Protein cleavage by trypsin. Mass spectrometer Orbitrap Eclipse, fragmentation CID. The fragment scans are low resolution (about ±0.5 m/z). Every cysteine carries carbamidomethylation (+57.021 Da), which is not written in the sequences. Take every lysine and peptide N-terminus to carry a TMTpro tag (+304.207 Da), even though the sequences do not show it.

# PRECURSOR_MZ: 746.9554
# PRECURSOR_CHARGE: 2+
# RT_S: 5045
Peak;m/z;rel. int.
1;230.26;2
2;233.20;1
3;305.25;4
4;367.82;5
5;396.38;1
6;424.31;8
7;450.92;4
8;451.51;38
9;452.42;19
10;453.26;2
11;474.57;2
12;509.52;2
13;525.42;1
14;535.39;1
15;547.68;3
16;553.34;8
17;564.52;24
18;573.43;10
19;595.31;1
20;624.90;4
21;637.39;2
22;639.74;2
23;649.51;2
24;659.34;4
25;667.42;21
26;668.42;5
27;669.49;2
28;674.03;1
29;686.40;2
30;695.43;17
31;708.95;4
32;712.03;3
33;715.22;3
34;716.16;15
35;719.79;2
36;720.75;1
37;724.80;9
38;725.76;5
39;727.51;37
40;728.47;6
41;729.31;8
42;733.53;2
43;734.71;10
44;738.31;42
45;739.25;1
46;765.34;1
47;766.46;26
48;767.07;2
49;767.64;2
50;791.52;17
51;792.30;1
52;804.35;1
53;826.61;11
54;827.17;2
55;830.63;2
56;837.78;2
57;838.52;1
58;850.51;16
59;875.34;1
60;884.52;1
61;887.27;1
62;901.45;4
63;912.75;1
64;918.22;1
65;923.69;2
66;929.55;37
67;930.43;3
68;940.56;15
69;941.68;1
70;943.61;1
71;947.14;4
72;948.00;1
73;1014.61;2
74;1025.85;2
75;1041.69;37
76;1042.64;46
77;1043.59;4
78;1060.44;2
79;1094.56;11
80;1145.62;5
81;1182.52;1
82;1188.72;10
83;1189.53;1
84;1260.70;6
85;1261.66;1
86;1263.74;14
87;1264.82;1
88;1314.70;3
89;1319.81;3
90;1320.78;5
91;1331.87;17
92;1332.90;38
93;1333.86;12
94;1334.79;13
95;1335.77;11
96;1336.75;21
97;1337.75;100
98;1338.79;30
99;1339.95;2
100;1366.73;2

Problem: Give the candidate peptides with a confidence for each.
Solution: FTNVYIK (prob. 0.99)

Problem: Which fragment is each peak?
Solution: b6 1042.64; p-H2O++ 738.31; y1 451.51; b5 929.55; y6 1041.69; y3 727.51; b4 766.46; y2 564.52; b3 667.42; y5 940.56; y4 826.61; b2 553.34; a1 424.31; y3 iso1 728.47; b3 iso1 668.42; b6 iso1 1043.59; b5 iso1 930.43; a6 1014.61; y5 iso1 941.68

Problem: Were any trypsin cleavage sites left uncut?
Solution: Zero missed sites.

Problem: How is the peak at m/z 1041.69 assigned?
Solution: m/z 1041.69 is identified as y6, representing the last 6 residues (TNVYIK), charge 1+.

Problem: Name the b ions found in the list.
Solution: b2, b3, b4, b5 and b6.

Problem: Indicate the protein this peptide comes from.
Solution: Polyadenylate-binding protein 1 (Pabpc1, P29341), residues 190 to 196; the same sequence is also encoded elsewhere (other genes: 5).